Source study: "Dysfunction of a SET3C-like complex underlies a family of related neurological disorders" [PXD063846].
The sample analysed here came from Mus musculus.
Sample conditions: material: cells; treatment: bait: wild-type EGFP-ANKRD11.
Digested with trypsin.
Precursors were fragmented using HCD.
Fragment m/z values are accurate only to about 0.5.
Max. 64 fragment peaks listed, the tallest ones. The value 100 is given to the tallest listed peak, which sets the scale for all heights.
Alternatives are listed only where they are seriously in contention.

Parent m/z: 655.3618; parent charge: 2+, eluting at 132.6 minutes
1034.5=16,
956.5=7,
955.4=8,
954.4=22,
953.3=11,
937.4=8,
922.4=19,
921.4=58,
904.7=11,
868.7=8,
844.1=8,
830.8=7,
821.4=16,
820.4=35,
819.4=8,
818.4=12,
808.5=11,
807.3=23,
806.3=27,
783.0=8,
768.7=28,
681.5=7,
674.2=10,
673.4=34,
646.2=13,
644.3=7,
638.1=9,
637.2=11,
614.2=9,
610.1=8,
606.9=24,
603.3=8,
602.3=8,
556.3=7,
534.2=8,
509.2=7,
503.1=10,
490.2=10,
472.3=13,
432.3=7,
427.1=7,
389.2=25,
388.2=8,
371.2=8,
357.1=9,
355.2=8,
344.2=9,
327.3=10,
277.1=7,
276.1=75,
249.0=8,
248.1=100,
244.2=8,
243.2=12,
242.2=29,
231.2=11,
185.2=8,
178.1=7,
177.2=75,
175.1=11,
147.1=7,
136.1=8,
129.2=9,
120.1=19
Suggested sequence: (+57.02)-FALTFGLDQIK
Est. probability: 0.35
Not ruled out: (+57.02)-FALTFGLDQLK, probability 0.35
Leucine and isoleucine cannot be told apart here.
Measured neutral mass: 1308.709 Da
Peak identities (best match):
120.1  immonium F
147.1  y(1)
177.2  a(1)
242.2  y(2)-H2O
248.1  a(2)
276.1  b(2)
371.2  b(3)-H2O or y(3)-NH3
388.2  y(3)
389.2  b(3)
472.3  b(4)-H2O
490.2  b(4)
503.1  y(4)
637.2  b(5)
646.2  p-H2O^2+
673.4  y(6)
674.2  y(6) isotope
820.4  y(7)
821.4  y(7) isotope
921.4  y(8)
1034.5  y(9)